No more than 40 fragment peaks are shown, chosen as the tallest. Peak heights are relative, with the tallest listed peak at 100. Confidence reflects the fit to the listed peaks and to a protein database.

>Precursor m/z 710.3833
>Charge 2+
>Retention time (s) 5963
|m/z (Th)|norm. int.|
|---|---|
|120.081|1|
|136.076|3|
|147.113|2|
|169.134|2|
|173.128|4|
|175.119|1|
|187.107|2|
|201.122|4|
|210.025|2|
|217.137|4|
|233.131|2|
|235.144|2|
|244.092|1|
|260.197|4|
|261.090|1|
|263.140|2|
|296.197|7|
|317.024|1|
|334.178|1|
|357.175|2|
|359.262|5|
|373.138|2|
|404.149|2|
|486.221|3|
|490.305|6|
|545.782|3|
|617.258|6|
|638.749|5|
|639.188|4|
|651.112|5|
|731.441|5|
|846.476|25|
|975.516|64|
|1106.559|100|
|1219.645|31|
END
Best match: ISLMEDQLMVLK [firm]
Modifications: none
Calculated mass: 1418.7513 Da
Share of listed intensity explained: 84%
Backbone bonds with an ion: 9 of 11
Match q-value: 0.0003
Source protein: ATP-dependent DNA helicase Q1 (RECQL, P46063)
Location: 141-152
Organism: Homo sapiens
Observed mass: 1418.752 Da
Specificity: one end was not made by the enzyme
Peak identities:
y9: 1106.559
y8: 975.516
y10: 1219.645
y7: 846.476
b3-H2O: 296.197
y4: 490.305
y6: 731.441
y3: 359.262
a2: 173.128
b2: 201.122
y2: 260.197
int(EDQL): 486.221
y1: 147.113
int(DQL): 357.175
int(ME): 261.090
int(DQ): 244.092

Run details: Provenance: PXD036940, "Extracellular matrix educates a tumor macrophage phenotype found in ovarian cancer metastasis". The biological source of the sample is Homo sapiens. The study asks whether the tumor extracellular matrix directly educates tumor-associated macrophage phenotypes in ovarian cancer omental metastasis. Patient metastatic tissues were decellularized, and their ECM composition was profiled by ECM-focused proteomics; these profiles were grouped into ECM composition groups and related to disease score and immune cell counts. Monocytes were then cultured on the decellularized tissues. Sample conditions: clinical group: ovarian cancer metastasis; extract: ECM enrichment, urea solubilization, trypsin digest. Digestion of the proteins employed trypsin. MS instrument: Q Exactive.